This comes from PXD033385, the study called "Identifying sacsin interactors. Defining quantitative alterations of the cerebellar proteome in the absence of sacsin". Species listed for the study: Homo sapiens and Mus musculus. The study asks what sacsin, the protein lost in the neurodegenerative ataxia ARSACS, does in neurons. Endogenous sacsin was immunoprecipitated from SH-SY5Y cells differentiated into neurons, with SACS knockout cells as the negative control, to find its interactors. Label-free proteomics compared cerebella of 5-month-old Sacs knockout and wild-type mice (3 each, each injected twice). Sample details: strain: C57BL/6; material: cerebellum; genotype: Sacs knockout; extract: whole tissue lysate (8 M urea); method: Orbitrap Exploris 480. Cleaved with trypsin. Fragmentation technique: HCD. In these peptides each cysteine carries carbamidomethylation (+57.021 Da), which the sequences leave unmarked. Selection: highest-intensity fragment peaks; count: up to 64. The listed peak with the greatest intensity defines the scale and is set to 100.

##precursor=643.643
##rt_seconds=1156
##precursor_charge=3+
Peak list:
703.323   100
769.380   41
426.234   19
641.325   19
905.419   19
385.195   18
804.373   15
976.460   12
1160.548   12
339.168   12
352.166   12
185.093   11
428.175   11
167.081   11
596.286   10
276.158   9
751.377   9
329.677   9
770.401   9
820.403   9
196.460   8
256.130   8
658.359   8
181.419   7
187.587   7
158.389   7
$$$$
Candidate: TPVQSQQPSATTPSGADEK
Match probability: 0.90
Modifications: none
Chemical formula: C79H129N23O33
Theoretical neutral mass: 1927.9123 Da
Cleavages seen: 8 of 18
From protein: 26S proteasome non-ATPase regulatory subunit 2 (Psmd2, Q8VDM4)
Taxon: Mus musculus
Neutral mass: 1927.907 Da
Order not fixed by the main ion series: T1-Q4, S5-Q6, P8-S9, P13-D17, E18-K19
Peak assignments:
- y7, 703.32
- b7, 769.38
- b4, 426.23
- b6, 641.33
- y9, 905.42
- y8, 804.37
- y10, 976.46
- y12, 1160.55
- y7++, 352.17
- internal PS, 185.09
- internal PSGAD, 428.18
- internal PS-H2O, 167.08
- y2, 276.16
- b7-H2O, 751.38
- internal PSA, 256.13